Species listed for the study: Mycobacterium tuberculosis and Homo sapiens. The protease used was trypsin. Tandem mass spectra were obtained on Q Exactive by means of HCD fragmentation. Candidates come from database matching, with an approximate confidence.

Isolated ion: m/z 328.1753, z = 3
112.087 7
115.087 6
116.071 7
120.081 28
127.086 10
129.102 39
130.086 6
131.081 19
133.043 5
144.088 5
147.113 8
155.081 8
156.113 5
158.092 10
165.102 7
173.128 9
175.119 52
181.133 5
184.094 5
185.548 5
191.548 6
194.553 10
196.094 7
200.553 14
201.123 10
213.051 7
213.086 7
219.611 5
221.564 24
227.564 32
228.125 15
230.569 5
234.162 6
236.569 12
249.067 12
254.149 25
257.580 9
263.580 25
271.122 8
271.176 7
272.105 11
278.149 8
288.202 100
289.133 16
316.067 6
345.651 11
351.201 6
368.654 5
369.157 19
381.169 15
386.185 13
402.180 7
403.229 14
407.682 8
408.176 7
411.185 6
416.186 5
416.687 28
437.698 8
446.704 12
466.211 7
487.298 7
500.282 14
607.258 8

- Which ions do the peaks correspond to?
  {"175.12": "y1 +R", "288.20": "y2 +I", "403.23": "y3 +D", "500.28": "y4 +P", "289.13": "b2 +C(cam)K", "386.19": "b3 +P", "158.09": "y1-NH3", "271.18": "y2-NH3", "271.12": "b2-H2O", "272.11": "b2-NH3", "369.16": "b3-NH3", "466.21": "b4-NH3", "133.04": "a1", "112.09": "Imm-R-NH3"}

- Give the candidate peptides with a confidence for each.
  1. C(cam)KPPPDIR (confident, 98%)

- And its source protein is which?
  C4b-binding protein alpha chain (C4BPA, P04003, Homo sapiens), residues 175 to 182.

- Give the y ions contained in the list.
  y1, y2, y3 and y4.

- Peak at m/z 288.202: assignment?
  Peak m/z 288.202 -> y2: the last 2 residues (IR), charge 1+.